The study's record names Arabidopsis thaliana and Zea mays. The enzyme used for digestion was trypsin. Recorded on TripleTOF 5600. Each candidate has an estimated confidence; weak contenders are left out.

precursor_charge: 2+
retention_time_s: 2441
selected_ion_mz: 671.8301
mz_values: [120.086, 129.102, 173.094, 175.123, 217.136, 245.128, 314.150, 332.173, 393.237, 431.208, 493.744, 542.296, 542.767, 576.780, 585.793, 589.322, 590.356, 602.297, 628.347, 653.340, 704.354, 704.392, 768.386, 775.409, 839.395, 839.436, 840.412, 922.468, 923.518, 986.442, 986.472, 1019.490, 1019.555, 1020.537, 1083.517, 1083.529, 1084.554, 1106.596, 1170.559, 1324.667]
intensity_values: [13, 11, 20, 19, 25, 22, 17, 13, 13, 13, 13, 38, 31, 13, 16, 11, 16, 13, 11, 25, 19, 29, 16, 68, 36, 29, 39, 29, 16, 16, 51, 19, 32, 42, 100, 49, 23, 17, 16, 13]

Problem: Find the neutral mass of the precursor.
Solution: 1341.646 Da, where the mass equals 2 times (m/z − 1.00728).

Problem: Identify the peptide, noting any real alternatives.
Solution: TASPFADM[Oxidation]LAFR (99%)

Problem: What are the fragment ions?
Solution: y1 (175.123); y3 (393.237); y5 (653.340); y6 (768.386); y7 (839.395); y8 (986.472); y8^2 (493.744); y9 (1083.529); y10 (1170.559); y10^2 (585.793); b2 (173.094); y7-CH4SO (775.409); y10-H2O^2 (576.780)

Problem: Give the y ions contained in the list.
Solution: y1, y3, y5, y6, y7, y8, y9 and y10.

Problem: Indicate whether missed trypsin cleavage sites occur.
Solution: No, none.